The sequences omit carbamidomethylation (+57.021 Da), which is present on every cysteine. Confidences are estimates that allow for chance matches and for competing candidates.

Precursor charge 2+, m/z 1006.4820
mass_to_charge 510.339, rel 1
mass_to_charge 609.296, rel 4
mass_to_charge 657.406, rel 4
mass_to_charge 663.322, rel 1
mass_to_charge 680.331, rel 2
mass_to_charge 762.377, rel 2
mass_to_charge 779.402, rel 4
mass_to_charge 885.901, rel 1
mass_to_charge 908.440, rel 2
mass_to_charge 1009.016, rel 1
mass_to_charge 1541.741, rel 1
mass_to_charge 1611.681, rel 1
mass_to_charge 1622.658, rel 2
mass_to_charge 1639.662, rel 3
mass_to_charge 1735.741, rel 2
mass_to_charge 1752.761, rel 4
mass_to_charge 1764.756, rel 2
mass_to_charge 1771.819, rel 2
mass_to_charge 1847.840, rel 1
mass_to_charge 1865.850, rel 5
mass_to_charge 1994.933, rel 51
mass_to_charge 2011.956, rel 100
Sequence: QLTEHAVEGDCDFHILK (0.99)
Modifications: only the fixed ones; Error: +1.3 ppm; Matched intensity: 70%; Protein match: Alpha-2-HS-glycoprotein (Ahsg, P29699); Protein's organism: Mus musculus; Neutral mass: 2010.949 Da
Annotation:
| m/z | ion |
|---|---|
| 510.339 | y_4 |
| 609.296 | b_5 |
| 657.406 | y_5 |
| 680.331 | b_6 |
| 762.377 | b_7-NH3 |
| 779.402 | b_7 |
| 885.901 | y_15++ |
| 908.440 | b_8 |
| 1611.681 | a_14 |
| 1622.658 | b_14-NH3 |
| 1639.662 | b_14 |
| 1735.741 | b_15-NH3 |
| 1752.761 | b_15 |
| 1847.840 | b_16-H2O |
| 1865.850 | b_16 |
| 2011.956 | parent |

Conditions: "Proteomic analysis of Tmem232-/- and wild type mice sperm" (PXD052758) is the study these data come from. Species of origin: Mus musculus. Sample conditions: material: sperm from caudal epididymis; time: 8 weeks old; multiplexed genotypes: Tmem232 knockout and wild type. enzyme=trypsin. Measurements were performed with timsTOF Pro as the instrument. Fragment peaks have been charge-reduced to 1+ wherever their charge could be determined.